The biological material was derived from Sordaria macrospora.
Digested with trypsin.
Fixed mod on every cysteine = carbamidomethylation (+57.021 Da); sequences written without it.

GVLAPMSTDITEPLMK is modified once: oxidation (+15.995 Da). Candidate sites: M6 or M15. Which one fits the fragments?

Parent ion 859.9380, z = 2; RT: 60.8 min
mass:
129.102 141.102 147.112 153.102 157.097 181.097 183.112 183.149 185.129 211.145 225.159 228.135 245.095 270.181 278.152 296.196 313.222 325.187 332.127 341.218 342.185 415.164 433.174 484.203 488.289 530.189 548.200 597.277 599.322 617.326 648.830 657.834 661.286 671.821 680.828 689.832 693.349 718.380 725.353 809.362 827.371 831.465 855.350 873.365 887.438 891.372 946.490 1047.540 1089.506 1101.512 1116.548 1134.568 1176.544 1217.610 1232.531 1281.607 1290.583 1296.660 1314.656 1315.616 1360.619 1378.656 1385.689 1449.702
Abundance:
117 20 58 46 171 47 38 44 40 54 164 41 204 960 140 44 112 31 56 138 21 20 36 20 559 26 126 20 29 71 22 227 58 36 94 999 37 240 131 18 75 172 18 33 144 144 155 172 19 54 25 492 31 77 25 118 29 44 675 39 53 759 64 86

When tested against y4 at 488.289, y6 at 718.380 and y10 at 1134.568, the placement at M6 holds and the placement at M15 does not. Site assignment: M6 (GVLAPM[+15.9949]STDITEPLMK).

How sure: very high, 99%
Marked peaks:
a2	129.102
y1	147.112
b2	157.097
PL-CO internal	183.149
LA internal	185.129
PL internal	211.145
PM[+15.9949] internal	245.095
b3	270.181
y2	278.152
a4	313.222
PM[+15.9949]S internal	332.127
b4	341.218
PLM internal	342.185
PM[+15.9949]ST internal	433.174
y4	488.289
PM[+15.9949]STD internal	548.200
y5-H2O	599.322
y5	617.326
y12-CH4SO²⁺	657.834
PM[+15.9949]STDI internal	661.286
y12-H2O²⁺	680.828
y12²⁺	689.832
y13-CH4SO²⁺	693.349
y6	718.380
y13²⁺	725.353
y7	831.465
y8	946.490
y9	1047.540
y10	1134.568
y11-CH4SO	1217.610
y11	1281.607
y12-CH4SO	1314.656
y12	1378.656
y13-CH4SO	1385.689
y13	1449.702